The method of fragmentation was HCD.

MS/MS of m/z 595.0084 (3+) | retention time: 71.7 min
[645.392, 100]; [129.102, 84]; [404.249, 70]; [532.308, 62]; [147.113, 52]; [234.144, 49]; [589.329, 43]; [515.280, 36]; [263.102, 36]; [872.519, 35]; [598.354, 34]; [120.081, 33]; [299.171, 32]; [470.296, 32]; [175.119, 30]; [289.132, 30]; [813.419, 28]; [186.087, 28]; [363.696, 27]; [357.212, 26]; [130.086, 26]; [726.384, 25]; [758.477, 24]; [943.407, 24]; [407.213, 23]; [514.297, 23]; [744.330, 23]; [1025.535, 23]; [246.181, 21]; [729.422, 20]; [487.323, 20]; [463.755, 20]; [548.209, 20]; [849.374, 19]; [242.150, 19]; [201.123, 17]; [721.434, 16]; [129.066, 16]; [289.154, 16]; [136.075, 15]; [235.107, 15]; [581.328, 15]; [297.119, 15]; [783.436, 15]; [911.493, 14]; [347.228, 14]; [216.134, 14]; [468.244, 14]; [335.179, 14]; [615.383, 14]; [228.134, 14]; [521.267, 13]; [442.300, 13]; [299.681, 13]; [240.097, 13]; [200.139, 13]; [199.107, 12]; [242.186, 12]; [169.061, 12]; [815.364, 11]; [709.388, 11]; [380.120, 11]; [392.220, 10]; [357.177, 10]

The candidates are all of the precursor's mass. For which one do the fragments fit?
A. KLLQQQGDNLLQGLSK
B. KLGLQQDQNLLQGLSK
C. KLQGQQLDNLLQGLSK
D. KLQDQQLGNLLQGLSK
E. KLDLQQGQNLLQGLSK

Answer: E
b and y ions matched to peaks: 11 for A, 13 for B, 11 for C, 11 for D and 17 for E.

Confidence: 99%
Interpreted peaks: 129.102 = y(1)-18, 130.086 = y(1)-17, 147.113 = y(1), 186.087 = internal QG, 200.139 = internal NL-28, 201.123 = internal LS, 216.134 = y(2)-18, 228.134 = internal NL, 234.144 = y(2), 242.150 = internal LQ, 242.186 = b(2), 299.171 = internal LQG, 299.681 = b(5)^2+, 347.228 = y(3), 357.177 = internal DLQ, 357.212 = b(3), 392.220 = b(7)^2+, 404.249 = y(4), 442.300 = a(4), 470.296 = b(4), 514.297 = y(5)-18, 515.280 = y(5)-17, 532.308 = y(5), 581.328 = b(5)-17, 589.329 = precursor-17^3+, 598.354 = b(5), 645.392 = y(6), 709.388 = b(6)-17, 758.477 = y(7), 783.436 = b(7), 872.519 = y(8), 911.493 = b(8), 1025.535 = b(9)